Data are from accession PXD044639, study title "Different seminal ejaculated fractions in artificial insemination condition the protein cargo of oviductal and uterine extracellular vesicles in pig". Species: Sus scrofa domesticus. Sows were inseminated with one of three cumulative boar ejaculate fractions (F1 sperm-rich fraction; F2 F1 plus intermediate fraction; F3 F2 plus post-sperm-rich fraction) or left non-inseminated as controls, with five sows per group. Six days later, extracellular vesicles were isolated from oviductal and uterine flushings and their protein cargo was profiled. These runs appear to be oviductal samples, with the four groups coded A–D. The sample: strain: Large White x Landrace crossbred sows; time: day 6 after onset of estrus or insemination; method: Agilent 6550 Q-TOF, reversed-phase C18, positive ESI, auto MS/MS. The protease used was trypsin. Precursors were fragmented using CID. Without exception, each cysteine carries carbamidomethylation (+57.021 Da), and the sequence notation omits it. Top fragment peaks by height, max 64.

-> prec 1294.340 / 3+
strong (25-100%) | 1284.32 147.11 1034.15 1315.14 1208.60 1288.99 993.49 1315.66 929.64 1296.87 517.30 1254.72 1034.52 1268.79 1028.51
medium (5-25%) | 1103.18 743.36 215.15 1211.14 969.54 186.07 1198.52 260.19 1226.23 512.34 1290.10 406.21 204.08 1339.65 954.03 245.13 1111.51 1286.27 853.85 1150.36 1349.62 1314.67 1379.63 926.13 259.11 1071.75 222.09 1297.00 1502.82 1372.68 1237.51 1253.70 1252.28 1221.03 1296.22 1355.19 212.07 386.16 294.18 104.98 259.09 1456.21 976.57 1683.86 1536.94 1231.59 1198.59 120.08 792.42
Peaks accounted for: y5+ (517.30); y7+ +FQ (792.42); y22++ (1208.60); y24++ +PD (1314.67); b2+ +ML (245.13); b11+ (1253.70); b17++ (954.03); imm F (120.08)
Proposed peptides:
1. MLVVLLQANRDPDGRIDEAQVEQDAQALFQAGELK - low